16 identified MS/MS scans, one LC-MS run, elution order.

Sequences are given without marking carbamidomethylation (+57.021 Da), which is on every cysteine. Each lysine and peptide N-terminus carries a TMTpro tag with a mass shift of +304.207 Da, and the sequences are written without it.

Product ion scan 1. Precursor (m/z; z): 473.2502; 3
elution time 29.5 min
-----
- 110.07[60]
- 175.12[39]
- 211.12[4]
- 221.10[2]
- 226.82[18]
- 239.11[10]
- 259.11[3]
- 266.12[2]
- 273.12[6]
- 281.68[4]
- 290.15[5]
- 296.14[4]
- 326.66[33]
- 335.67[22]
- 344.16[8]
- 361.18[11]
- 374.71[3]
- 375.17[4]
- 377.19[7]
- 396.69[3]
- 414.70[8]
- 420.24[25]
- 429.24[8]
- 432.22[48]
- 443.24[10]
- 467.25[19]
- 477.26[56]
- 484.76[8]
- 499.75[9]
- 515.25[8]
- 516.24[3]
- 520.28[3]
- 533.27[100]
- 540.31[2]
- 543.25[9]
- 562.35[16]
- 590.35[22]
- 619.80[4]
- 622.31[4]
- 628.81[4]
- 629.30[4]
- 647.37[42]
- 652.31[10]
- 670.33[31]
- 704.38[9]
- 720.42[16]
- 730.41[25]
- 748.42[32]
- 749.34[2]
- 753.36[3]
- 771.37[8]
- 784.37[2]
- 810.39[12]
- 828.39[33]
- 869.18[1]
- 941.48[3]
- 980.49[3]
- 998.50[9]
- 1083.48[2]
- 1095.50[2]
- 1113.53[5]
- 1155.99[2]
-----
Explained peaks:
533.27	y5
110.07	immonium H
477.26	b2
432.22	y4
647.37	b4
175.12	y1
828.39	y8
326.66	y6-H2O 2+
748.42	b5
670.33	y6
730.41	b5-H2O
420.24	b1
590.35	b3
335.67	y6 2+
467.25	parent-H2O 3+
720.42	a5
562.35	a3
810.39	y8-H2O
361.18	y3
239.11	internal TH
652.31	y6-H2O
443.24	b6 2+
499.75	y10 2+
998.50	y10
771.37	y7
344.16	y3-NH3
414.70	y8 2+
484.76	b7-H2O 2+
515.25	y5-H2O
377.19	y7-H2O 2+
273.12	y2-NH3
290.15	y2
211.12	internal TH-CO
622.31	b10 2+
296.14	internal GTH
520.28	b8-H2O 2+
941.48	y9
516.24	y5-NH3
753.36	y7-H2O
980.49	y10-H2O
221.10	internal TH-H2O
Proposed peptide: DGIGTHTAADR (confidence 99%)
Order taken from the database: none

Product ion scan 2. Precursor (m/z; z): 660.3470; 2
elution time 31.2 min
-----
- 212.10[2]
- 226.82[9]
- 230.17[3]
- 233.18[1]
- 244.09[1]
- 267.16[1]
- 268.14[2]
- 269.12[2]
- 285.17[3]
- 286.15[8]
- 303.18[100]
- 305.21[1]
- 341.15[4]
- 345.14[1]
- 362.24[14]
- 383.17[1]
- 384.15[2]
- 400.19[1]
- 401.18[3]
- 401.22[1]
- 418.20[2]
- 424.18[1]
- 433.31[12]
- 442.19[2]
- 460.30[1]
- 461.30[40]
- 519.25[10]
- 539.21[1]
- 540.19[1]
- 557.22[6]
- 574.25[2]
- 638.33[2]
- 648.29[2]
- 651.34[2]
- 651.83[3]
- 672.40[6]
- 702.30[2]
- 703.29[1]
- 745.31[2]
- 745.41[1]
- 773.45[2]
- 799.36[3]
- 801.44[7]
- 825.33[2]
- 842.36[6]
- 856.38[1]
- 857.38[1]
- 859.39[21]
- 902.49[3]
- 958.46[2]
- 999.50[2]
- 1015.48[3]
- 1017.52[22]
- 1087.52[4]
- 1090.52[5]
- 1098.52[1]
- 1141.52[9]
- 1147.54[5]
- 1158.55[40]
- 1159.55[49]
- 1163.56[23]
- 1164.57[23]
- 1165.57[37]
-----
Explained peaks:
303.18	y2
461.30	b2
1017.52	b7
859.39	y7
362.24	b1
433.31	a2
519.25	y4
286.15	y2-NH3
801.44	b5
842.36	y7-NH3
557.22	internal PNETD
672.40	b4
341.15	internal PNE
285.17	y2-H2O
902.49	b6
651.83	parent-NH3 2+
401.18	y3-NH3
958.46	y8
745.31	y6-NH3
212.10	internal PN
648.29	y5
773.45	a5
651.34	parent-H2O 2+
418.20	y3
442.19	internal PNET
999.50	b7-H2O
400.19	y3-H2O
305.21	cleaved tag
244.09	internal NE
345.14	internal NET
Proposed peptide: GVPNETDQR (confidence 99%)
Order taken from the database: P3-N4, Q8-R9

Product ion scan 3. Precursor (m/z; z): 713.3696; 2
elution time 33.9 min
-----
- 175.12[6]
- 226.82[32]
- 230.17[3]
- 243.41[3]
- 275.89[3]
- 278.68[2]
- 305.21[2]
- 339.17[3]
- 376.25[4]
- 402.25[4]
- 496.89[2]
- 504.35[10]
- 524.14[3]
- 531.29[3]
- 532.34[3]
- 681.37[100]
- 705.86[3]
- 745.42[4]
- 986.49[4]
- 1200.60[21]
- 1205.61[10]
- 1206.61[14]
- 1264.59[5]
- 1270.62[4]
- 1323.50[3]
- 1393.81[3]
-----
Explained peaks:
681.37	parent-CH4SO 2+
504.35	a3
175.12	y1
986.49	y9-CH4SO
402.25	y3
376.25	b1
532.34	b3
531.29	y4
305.21	cleaved tag
Proposed peptide: AGVM[+15.9949]SEEQVR (confidence 90%)
Order taken from the database: G2-V3, M4-E6, Q8-V9

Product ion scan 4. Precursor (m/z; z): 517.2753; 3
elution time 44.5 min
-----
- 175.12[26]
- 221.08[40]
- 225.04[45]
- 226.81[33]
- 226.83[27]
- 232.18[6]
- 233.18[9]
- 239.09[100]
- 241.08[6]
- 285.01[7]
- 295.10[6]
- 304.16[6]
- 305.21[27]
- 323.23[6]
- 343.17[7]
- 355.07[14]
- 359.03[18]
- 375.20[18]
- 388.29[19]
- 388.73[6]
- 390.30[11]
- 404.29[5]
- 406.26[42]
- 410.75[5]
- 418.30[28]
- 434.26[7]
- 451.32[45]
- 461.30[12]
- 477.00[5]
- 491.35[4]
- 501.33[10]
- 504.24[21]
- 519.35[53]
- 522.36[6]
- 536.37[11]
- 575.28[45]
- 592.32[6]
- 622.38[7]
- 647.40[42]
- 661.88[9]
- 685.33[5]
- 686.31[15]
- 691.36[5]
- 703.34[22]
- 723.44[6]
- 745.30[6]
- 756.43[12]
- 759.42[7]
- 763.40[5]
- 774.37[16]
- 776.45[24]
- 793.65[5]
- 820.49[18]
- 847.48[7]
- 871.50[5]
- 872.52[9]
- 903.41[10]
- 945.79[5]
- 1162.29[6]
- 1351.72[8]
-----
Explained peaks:
519.35	b2
575.28	y5
406.26	b1
647.40	b3
305.21	cleaved tag
175.12	y1
776.45	b4
703.34	y6
504.24	y4
375.20	y3
774.37	y7
686.31	y6-NH3
903.41	y8
501.33	b2-H2O
847.48	b5
759.42	b4-NH3
343.17	y6-H2O 2+
304.16	y2
685.33	y6-H2O
491.35	a2
Proposed peptide: TLQEAQAEAER (confidence 99%)
Order taken from the database: none

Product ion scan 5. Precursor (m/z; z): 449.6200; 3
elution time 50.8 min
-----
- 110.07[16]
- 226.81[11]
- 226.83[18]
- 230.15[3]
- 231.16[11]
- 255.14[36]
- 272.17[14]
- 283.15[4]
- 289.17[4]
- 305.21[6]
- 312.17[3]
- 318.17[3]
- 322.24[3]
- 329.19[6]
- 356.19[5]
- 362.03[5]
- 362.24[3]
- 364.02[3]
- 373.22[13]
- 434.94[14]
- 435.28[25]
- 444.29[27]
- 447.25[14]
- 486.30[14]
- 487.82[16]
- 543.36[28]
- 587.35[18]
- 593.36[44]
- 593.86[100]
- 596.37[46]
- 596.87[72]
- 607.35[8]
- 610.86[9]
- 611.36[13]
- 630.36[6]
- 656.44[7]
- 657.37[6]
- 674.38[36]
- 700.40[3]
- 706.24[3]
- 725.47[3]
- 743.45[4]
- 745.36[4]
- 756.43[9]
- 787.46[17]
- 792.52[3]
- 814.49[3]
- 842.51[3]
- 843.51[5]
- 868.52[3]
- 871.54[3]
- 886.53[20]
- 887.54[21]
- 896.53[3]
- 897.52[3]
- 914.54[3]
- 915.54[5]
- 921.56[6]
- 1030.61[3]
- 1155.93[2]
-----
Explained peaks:
674.38	y6
255.14	y2-NH3
543.36	b2-NH3
887.54	y8 13C
886.53	y8
587.35	y5
787.46	y7
487.82	b6 2+
272.17	y2
486.30	y4
373.22	y3
231.16	b1 2+
656.44	b3-NH3
305.21	cleaved tag
356.19	y3-NH3
868.52	y8-H2O
Proposed peptide: RVLSTLTPR (confidence 99%)
Order taken from the database: P8-R9

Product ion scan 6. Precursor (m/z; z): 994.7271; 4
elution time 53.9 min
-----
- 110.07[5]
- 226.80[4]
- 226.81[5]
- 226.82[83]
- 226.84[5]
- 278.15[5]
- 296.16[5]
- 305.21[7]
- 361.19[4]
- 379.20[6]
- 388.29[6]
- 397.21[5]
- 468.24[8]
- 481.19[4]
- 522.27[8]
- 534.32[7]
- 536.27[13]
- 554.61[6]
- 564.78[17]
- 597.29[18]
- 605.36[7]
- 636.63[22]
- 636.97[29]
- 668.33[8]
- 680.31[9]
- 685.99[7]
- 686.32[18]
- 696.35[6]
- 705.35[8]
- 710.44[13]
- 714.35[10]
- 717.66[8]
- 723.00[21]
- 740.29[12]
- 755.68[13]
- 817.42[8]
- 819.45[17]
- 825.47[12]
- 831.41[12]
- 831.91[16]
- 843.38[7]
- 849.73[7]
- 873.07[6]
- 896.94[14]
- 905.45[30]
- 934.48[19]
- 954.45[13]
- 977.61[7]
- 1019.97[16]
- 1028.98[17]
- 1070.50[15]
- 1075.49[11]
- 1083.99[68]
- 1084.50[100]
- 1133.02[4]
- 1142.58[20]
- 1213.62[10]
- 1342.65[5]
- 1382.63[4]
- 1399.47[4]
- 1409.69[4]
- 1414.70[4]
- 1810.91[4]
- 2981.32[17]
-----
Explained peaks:
1084.50	b18 2+ 13C
1083.99	b18 2+
905.45	y15 2+
636.97	b16 3+ 13C
636.63	b16 3+
723.00	b18 3+
1142.58	y8
934.48	b7
597.29	internal PPTTAE
819.45	b6
564.78	b9 2+
831.91	b14 2+ 13C
1019.97	b17 2+
896.94	b15 2+
536.27	b8 2+
710.44	y4
954.45	b16 2+
740.29	internal PHMDMQ
831.41	b14 2+
825.47	y5
1075.49	b18-NH3 2+
1213.62	y9
714.35	b12 2+
680.31	b17 3+
705.35	b12-H2O 2+
468.24	internal PPTTA
605.36	b4
305.21	cleaved tag
534.32	b3
554.61	b14 3+
110.07	immonium H
296.16	internal PPT
278.15	internal PPT-H2O
1342.65	y10
397.21	internal PTTP
1409.69	b12-H2O
481.19	internal PHMD
Proposed peptide: SAAAVDDHGPTTPHMDMQPPTTAEASTEDKTAS (confidence 99%)
Order taken from the database: S1-A3, V5-D6, P10-T12, P13-H14, P19-A23, S26-E28, K30-S33

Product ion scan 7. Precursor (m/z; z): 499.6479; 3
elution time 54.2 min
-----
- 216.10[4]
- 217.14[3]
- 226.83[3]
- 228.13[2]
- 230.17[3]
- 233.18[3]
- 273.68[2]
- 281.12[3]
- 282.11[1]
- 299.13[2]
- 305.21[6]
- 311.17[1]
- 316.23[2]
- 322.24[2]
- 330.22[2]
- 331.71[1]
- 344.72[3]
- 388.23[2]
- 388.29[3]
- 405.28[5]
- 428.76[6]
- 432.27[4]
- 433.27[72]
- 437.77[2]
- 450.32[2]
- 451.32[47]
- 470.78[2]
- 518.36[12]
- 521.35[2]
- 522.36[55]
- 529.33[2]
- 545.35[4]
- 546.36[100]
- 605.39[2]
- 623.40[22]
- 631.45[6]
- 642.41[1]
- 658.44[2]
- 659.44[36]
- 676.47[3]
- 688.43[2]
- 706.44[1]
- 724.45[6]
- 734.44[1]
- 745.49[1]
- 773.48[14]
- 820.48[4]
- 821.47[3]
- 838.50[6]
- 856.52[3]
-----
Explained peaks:
546.36	b2
433.27	b1
522.36	y2
451.32	y1
659.44	b3
623.40	y3
773.48	b4
518.36	a2
724.45	y4
305.21	cleaved tag
631.45	a3
838.50	y5
405.28	a1
216.10	internal NT
820.48	y5-H2O
821.47	y5-NH3
856.52	b5-H2O
228.13	internal IN
605.39	y3-H2O
529.33	b2-NH3
745.49	a4
642.41	b3-NH3
706.44	y4-H2O
Proposed peptide: QLINTTAK (confidence 99%)
Order taken from the database: none

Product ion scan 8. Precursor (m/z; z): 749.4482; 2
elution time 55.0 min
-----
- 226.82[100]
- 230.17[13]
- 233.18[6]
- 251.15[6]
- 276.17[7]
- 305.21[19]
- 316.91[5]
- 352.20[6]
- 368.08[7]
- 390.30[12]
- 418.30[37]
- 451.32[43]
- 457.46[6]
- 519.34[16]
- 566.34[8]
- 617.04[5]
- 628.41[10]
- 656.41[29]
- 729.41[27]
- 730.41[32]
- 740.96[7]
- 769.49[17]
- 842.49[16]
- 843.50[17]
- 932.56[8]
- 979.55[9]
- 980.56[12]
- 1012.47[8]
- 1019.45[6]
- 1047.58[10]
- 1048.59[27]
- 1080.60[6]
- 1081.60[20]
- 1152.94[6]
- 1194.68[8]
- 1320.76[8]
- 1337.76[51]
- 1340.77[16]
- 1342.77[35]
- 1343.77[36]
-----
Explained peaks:
451.32	y1
418.30	b1
656.41	b3
729.41	y3
305.21	cleaved tag
769.49	b4
519.34	b2
842.49	y4
390.30	a1
628.41	a3
1047.58	b6
979.55	y5
566.34	y2
932.56	b5
1080.60	y6
352.20	internal THI
Proposed peptide: LTHIYDK (confidence 99%)
Order taken from the database: none

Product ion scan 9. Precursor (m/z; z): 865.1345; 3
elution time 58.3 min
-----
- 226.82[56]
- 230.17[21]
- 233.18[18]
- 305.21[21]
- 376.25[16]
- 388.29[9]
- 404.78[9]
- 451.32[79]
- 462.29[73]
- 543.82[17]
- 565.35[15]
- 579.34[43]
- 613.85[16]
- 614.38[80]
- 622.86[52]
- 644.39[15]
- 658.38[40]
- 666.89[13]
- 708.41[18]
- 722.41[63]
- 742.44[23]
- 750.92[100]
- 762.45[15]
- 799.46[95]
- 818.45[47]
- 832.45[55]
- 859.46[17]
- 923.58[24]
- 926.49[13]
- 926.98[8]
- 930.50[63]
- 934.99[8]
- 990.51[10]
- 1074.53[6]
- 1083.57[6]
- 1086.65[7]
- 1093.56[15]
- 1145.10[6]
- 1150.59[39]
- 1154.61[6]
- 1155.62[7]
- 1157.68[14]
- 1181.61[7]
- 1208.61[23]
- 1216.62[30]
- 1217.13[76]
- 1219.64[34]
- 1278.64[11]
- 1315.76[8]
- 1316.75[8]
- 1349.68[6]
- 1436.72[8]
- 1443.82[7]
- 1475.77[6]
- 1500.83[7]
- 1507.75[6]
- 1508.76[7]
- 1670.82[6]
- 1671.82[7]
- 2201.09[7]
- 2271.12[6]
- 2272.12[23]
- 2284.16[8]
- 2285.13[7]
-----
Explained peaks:
750.92	b9 2+
799.46	y4
614.38	y2
451.32	y1
462.29	b3 2+
930.50	y5
722.41	b8 2+
832.45	b10 2+
622.86	b6 2+
579.34	b5 2+
658.38	b7 2+
1150.59	y7
923.58	b3
742.44	y3
305.21	cleaved tag
859.46	parent-NH3 3+
543.82	b4 2+
613.85	b6-H2O 2+
376.25	b1
1093.56	y6
1157.68	b5
926.49	b12 2+
1278.64	y8
990.51	b13 2+
404.78	b2 2+
1436.72	y10
1315.76	b7
1443.82	b8
1508.76	y11 13C
1671.82	y12 13C
1500.83	b9
1086.65	b4
1507.75	y11
1349.68	y9
1670.82	y12
Proposed peptide: AKDYASAQGYMGQYK (confidence 99%)
Order taken from the database: none

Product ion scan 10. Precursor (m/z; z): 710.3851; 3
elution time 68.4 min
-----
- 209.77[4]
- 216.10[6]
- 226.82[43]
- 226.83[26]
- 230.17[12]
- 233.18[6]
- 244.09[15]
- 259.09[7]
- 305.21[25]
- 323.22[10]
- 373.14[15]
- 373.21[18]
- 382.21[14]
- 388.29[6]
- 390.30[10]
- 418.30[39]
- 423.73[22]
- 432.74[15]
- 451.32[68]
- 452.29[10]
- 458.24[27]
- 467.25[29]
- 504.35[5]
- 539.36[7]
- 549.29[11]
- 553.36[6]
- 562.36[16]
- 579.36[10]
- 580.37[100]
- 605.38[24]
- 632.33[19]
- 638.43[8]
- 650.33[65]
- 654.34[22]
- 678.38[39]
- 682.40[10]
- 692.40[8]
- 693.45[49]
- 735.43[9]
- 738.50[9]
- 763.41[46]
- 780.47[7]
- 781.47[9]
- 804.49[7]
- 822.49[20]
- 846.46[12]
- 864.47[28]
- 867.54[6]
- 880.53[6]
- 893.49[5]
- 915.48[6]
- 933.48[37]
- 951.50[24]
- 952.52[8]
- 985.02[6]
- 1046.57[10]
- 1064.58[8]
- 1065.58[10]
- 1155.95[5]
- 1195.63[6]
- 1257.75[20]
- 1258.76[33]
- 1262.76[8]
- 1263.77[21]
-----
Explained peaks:
580.37	y2
451.32	y1
650.33	b3
693.45	y3
763.41	b4
933.48	b6-H2O
864.47	b5
305.21	cleaved tag
951.50	b6
822.49	y4
632.33	b3-H2O
562.36	y2-H2O
244.09	internal NE
373.14	internal NEE
846.46	b5-H2O
549.29	b2
1046.57	b7-H2O
1065.58	y6
735.43	a4
1064.58	b7
804.49	y4-H2O
259.09	internal EE
216.10	internal NE-CO
Proposed peptide: DETITSLNEEIEK (confidence 99%)
Order taken from the database: D1-E2, N8-E9

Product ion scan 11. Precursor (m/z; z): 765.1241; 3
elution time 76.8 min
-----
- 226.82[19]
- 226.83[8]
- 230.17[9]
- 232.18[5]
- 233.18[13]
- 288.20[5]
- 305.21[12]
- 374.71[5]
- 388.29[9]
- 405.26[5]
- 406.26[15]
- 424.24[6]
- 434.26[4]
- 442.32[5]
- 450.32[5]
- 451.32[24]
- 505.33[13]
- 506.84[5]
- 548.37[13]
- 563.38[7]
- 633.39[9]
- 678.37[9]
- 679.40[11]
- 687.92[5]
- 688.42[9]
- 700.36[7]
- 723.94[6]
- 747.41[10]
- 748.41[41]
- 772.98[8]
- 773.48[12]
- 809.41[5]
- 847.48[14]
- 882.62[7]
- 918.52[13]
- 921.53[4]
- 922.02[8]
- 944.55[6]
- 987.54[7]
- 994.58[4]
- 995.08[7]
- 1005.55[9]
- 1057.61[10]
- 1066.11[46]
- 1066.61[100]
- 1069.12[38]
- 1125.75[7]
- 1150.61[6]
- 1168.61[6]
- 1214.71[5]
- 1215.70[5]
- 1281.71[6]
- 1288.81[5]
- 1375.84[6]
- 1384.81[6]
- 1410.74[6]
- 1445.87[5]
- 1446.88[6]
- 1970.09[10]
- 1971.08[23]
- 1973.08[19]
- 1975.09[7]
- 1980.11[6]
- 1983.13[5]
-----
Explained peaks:
748.41	b4
451.32	y1
406.26	b1
847.48	b5
918.52	b6
505.33	b2
773.48	y8 2+
305.21	cleaved tag
1005.55	b7
633.39	b3
688.42	y6 2+
922.02	b11 2+
563.38	y4 2+
1125.75	y4
987.54	b7-H2O
1410.74	b10
1375.84	y6
944.55	y11 2+
1446.88	y7
1281.71	b9
723.94	y7 2+
1168.61	b8
1150.61	b8-H2O
442.32	y2 2+
506.84	y3 2+
1288.81	y5
Proposed peptide: TVQDVASYLEKK (confidence 99%)
Order taken from the database: none

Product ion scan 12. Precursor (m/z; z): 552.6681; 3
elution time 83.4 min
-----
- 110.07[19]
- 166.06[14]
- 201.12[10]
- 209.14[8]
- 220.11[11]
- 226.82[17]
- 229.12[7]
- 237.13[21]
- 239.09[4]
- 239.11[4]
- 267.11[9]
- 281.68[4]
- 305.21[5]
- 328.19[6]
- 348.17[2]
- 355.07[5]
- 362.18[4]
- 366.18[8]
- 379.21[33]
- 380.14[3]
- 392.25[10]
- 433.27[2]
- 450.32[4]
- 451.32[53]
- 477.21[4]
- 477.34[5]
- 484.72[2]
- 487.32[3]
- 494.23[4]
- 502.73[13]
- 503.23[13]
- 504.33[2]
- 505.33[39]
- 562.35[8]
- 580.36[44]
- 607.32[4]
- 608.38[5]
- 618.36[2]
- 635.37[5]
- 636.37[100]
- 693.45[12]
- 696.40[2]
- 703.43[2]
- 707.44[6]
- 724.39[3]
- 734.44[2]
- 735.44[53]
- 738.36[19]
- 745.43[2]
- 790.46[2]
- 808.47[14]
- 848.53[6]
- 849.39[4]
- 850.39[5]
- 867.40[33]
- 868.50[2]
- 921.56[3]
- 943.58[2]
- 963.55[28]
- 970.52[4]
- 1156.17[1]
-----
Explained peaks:
636.37	b3
735.44	b4
451.32	y1
580.36	y2
505.33	b2
963.55	b6
808.47	y4
693.45	y3
201.12	internal LD-CO
392.25	b1
562.35	y2-H2O
229.12	internal LD
328.19	internal VLD
707.44	a4
848.53	b5
608.38	a3
305.21	cleaved tag
477.34	a2
281.68	y2-H2O 2+
921.56	y5
487.32	b2-H2O
790.46	y4-H2O
618.36	b3-H2O
Proposed peptide: SIMVLDLEK (confidence 99%)
Order taken from the database: none

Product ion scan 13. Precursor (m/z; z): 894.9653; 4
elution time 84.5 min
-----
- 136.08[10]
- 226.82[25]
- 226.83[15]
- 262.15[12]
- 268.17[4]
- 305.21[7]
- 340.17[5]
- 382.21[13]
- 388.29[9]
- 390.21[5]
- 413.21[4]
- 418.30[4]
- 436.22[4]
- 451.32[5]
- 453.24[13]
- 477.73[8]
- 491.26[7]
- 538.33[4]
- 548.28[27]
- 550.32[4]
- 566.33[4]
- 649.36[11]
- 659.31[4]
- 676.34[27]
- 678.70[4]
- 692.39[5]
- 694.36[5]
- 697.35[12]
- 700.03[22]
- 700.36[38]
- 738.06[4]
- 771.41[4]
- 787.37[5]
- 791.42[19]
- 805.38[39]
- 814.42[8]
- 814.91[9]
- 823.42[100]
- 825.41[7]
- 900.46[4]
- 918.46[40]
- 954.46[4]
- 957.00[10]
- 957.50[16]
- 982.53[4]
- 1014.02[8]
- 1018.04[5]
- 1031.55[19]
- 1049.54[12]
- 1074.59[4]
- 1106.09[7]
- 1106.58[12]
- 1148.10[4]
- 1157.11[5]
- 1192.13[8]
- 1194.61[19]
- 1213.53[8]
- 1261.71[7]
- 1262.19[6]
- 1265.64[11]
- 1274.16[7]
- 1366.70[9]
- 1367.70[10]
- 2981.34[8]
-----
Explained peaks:
823.42	b10 2+
918.46	y8
805.38	y7
548.28	y5
676.34	y6
1194.61	y10
1031.55	y9
957.50	y18-H2O 2+
453.24	internal PGLNA
382.21	internal PGLN
1049.54	b15 2+
697.35	b4
1106.58	b16 2+ 13C
262.15	y2
1265.64	y11
1367.70	y12 13C
136.08	immonium Y
957.00	b13 2+
814.91	b10-NH3 2+
1366.70	y12
814.42	b10-H2O 2+
1192.13	b18 2+
1014.02	b14 2+
1213.53	b9
825.41	b5
491.26	y4
305.21	cleaved tag
1106.09	b16 2+
390.21	y3
787.37	y7-H2O
692.39	internal GSDK
566.33	internal PGLNAL
900.46	b12 2+
268.17	internal PGL
954.46	b6
659.31	y6-NH3
550.32	b3
Proposed peptide: TGSM[+15.9949]QEGSDKPGLNALTAYLLEQGTQSR (confidence 99%)
Order taken from the database: T1-S3, G7-D9, P11-G12, S27-R28

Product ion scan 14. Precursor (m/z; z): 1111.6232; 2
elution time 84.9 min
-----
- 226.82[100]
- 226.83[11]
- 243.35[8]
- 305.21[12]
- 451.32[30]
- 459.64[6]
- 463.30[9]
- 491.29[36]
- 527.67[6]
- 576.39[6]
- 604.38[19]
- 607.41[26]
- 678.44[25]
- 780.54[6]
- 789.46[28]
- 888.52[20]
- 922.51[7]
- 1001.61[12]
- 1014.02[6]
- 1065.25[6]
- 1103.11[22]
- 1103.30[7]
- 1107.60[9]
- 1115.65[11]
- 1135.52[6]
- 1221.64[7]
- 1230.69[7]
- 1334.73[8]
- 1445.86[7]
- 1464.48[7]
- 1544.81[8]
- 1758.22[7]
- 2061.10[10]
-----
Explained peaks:
491.29	b1
451.32	y1
789.46	b4
607.41	y3
678.44	y4
1103.11	parent-NH3 2+
888.52	b5
604.38	b2
1001.61	b6
305.21	cleaved tag
1115.65	b7
463.30	a1
1107.60	y8
1544.81	b11
1334.73	y10
922.51	y6
1221.64	y9
576.39	a2
Proposed peptide: WIGQVLNNAEDAGVK (confidence 99%)
Order taken from the database: G3-Q4, N8-A9, E10-D11, G13-V14

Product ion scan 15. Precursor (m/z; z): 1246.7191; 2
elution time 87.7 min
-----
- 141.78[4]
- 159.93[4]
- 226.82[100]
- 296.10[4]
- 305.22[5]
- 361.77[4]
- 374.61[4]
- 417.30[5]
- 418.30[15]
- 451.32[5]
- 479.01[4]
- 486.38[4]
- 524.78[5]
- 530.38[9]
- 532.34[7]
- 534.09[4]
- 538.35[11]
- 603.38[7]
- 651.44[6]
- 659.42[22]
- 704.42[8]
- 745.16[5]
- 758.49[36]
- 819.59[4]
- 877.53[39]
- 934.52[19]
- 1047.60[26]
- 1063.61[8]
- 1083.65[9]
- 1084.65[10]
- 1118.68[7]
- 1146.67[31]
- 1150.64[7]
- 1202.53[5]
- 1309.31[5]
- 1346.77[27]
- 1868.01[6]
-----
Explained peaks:
877.53	y5
1146.67	b8
1346.77	y9
1047.60	b7
934.52	b6
418.30	b1
538.35	y2
1063.61	y6
704.42	b4
1150.64	y7
532.34	b2
603.38	b3
1118.68	a8
651.44	y3
451.32	y1
305.22	cleaved tag
Proposed peptide: LNATTELVPVSWPEISK (confidence 99%)
Order taken from the database: T5-E6, P9-V10, P13-E14

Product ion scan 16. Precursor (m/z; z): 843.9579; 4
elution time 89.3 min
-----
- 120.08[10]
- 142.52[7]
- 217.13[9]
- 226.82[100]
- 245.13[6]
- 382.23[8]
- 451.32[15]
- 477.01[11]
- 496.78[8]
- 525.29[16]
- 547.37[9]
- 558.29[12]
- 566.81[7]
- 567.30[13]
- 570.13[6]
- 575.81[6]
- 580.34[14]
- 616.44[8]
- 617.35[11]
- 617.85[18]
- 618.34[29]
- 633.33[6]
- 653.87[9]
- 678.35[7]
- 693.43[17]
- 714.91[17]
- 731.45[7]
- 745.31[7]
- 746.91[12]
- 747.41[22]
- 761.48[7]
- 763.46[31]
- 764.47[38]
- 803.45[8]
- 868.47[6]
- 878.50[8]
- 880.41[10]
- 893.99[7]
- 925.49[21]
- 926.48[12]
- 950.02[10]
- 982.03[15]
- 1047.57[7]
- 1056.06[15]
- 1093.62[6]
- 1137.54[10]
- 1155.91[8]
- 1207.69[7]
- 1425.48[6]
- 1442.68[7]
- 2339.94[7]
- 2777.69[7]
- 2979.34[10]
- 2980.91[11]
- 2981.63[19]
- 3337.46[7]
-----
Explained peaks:
764.47	b4
747.41	y10 2+ 13C
925.49	y13 2+
714.91	y10-CH4SO 2+
693.43	b3
982.03	y14 2+
451.32	y1
580.34	b2
746.91	y10 2+
120.08	immonium F
653.87	y8 2+
878.50	b5
803.45	y11 2+
761.48	y4-CH4SO
Proposed peptide: FQLANNGTLFLDEIGELRPDM[+15.9949]QVK (confidence 90%)
Order taken from the database: F1-Q2, N6-F10, D12-E13, G15-E16, L17-V23

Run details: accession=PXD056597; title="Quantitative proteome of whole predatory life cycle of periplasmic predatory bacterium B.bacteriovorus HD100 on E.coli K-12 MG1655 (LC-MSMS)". Species: Bdellovibrio bacteriovorus HD100. Sample conditions: strain: HD100 and K-12 MG1655; material: cell pellet; genotype: wild type; medium: Ca/HEPES buffer. Digestion of the proteins employed trypsin. The spectra were recorded on Orbitrap Fusion Lumos.